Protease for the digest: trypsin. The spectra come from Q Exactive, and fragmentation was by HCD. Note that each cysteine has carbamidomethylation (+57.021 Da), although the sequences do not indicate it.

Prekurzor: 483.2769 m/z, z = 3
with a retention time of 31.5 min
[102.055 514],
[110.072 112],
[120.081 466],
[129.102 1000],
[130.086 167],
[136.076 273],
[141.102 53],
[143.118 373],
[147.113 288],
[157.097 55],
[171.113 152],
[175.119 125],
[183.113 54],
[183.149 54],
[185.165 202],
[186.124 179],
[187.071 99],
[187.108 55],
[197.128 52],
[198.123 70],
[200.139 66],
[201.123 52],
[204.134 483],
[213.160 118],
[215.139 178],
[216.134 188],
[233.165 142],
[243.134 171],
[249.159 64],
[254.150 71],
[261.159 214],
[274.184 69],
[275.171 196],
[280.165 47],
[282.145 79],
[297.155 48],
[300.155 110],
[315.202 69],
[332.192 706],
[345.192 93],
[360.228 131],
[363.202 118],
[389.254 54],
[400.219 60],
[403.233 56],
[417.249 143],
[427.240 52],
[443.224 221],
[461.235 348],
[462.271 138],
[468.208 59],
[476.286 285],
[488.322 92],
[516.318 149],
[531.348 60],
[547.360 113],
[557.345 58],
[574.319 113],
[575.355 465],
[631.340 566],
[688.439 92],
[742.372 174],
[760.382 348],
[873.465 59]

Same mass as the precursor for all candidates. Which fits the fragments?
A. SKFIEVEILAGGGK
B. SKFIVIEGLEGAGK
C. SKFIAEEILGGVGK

(B)
Matched ions (b and y): 6 for A, 14 for B and 7 for C.

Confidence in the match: confident, 99%
Peak assignments: 102.055 imm(E); 120.081 imm(F); 129.102 y1-H2O; 130.086 y1-NH3; 143.118 internal-GL-CO; 147.113 y1; 171.113 internal-GL; 185.165 internal-IV-CO; 186.124 y2-H2O; 187.071 internal-EG; 187.108 y2-NH3; 198.123 b2-H2O; 204.134 y2; 213.160 internal-IV; 215.139 internal-IE-CO; 216.134 b2; 233.165 internal-FI-CO; 243.134 internal-IE; 261.159 internal-FI; 275.171 y3; 282.145 internal-IEG-H2O; 300.155 internal-IEG; 332.192 y4; 345.192 b3-H2O; 360.228 internal-FIV; 363.202 b3; 389.254 internal-KFI; 443.224 y5-H2O; 461.235 y5; 476.286 b4; 488.322 internal-KFIV; 547.360 a5; 557.345 b5-H2O; 574.319 y6; 575.355 b5; 631.340 y7; 688.439 b6; 742.372 y8-H2O; 760.382 y8; 873.465 y9